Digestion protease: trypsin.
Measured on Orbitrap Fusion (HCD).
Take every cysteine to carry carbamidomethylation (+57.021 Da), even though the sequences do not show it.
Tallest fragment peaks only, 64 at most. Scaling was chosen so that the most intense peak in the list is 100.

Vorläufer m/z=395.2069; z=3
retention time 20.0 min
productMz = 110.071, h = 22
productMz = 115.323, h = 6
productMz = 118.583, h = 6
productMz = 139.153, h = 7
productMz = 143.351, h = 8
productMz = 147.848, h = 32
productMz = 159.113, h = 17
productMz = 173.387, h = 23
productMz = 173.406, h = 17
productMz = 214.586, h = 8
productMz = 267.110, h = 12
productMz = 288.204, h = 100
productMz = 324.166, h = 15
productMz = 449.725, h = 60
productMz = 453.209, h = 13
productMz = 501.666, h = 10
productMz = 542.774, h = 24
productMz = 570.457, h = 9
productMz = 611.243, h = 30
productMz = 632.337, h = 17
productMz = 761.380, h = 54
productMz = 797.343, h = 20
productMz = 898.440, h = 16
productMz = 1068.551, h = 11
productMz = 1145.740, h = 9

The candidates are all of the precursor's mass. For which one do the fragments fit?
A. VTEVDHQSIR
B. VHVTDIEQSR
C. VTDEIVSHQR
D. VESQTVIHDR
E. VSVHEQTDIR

(E)

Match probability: 0.99
Identified fragments: 288.204 y2; 449.725 y7^2; 761.380 y6; 542.774 y9^2; 110.071 H immonium; 159.113 a2; 632.337 y5; 898.440 y7; 324.166 internal-SVH; 453.209 internal-SVHE; 267.110 internal-HE